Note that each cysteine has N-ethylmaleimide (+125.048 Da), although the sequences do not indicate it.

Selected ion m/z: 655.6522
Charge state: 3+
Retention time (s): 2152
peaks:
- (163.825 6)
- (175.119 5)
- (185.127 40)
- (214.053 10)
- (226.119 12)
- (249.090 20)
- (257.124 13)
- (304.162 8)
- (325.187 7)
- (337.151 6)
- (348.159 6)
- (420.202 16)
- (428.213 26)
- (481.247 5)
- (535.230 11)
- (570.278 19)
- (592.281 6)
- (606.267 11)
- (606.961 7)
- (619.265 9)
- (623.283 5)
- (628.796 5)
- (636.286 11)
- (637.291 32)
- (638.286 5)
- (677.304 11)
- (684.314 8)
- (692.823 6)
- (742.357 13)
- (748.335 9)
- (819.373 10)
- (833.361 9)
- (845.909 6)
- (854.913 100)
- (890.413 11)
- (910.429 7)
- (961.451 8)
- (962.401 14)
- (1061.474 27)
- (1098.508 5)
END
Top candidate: GAQPQVQGTHAAAAAAN[+0.9840]NMR
Probability: 0.98
Other candidates: n/a
Formula: C79H129N29O28S | Calculated monoisotopic mass: 1963.9283 Da | Precursor mass error: +3.3 ppm | Share of listed intensity explained: 55% | Cleavages seen: 14 of 19 | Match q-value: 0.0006 | Protein: Polyadenylate-binding protein (pAbp, P21187) | Protein positions: 469-488 | Protein's organism: Drosophila melanogaster | Order not shown by the fragments: G1-Q3, P4-Q5, G8-T9, N18-M19
Fragment matches: 175.119 -> y1, 226.119 -> int(QP), 257.124 -> b3, 325.187 -> int(PQV), 337.151 -> b4-NH3, 420.202 -> y3, 535.230 -> y4, 570.278 -> y17(3+), 606.267 -> y5, 628.796 -> y13(2+), 677.304 -> y6, 684.314 -> y14-NH3(2+), 692.823 -> y14(2+), 742.357 -> y15(2+), 748.335 -> y7, 819.373 -> y8, 845.909 -> y17-H2O(2+), 854.913 -> y17(2+), 890.413 -> y9, 910.429 -> y18-NH3(2+), 961.451 -> y10, 1098.508 -> y11

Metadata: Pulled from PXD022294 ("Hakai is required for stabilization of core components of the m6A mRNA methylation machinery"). Organism of origin: Drosophila melanogaster. Experimental condition: strain: S2R+; material: cells; silac mix: Hakai knockdown (heavy) vs lacZ control knockdown (light), forward. The enzyme used for digestion was trypsin. How were the spectra acquired? On Q Exactive Plus, using HCD.